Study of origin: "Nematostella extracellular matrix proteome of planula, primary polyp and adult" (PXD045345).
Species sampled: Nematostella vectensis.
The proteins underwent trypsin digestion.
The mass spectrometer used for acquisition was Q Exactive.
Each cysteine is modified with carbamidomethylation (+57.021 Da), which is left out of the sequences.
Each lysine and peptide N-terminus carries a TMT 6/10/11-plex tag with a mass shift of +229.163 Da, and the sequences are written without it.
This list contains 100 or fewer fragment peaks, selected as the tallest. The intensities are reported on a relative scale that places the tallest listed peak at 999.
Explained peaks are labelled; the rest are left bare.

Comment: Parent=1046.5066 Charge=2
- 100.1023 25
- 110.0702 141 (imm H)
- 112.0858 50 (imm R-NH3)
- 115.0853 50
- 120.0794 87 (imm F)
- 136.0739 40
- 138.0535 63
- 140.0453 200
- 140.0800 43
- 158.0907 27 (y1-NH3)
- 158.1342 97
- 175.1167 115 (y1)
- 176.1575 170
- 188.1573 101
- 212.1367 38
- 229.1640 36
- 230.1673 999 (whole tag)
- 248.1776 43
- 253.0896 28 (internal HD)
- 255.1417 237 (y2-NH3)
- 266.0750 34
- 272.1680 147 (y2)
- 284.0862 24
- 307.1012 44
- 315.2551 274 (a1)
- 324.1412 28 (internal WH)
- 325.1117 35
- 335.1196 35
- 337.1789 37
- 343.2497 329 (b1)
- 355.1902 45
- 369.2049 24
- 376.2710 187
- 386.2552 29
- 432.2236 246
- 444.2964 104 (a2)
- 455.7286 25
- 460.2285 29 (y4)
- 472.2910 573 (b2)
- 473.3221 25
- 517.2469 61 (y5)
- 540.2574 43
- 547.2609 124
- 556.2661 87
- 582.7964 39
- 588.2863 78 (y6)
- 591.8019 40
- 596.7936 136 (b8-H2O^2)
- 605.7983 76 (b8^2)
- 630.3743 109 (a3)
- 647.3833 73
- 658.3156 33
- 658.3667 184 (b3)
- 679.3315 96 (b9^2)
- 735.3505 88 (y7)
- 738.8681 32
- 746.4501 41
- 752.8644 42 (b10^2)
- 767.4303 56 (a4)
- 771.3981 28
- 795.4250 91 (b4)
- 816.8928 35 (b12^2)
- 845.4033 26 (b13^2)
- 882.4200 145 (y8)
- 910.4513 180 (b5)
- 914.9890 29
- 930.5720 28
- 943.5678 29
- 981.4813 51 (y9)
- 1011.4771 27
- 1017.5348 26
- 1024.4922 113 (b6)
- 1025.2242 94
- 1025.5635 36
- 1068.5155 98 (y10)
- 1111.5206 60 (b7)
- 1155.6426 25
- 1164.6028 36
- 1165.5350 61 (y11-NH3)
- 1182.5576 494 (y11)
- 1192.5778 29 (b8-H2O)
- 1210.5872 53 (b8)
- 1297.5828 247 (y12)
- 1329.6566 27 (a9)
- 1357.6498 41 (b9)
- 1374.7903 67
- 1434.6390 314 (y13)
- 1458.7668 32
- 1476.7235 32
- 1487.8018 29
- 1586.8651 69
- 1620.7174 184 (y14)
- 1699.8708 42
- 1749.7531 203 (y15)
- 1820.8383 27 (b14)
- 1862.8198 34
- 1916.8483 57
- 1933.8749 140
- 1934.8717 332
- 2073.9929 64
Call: IEWHDNSVFFAGGMPR [99%]
PTMs: only the fixed ones | Calculated monoisotopic mass: 2091.0199 Da | Precursor mass error: -10.2 ppm | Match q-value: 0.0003 | Species: Nematostella vectensis | Observed mass: 2090.999 Da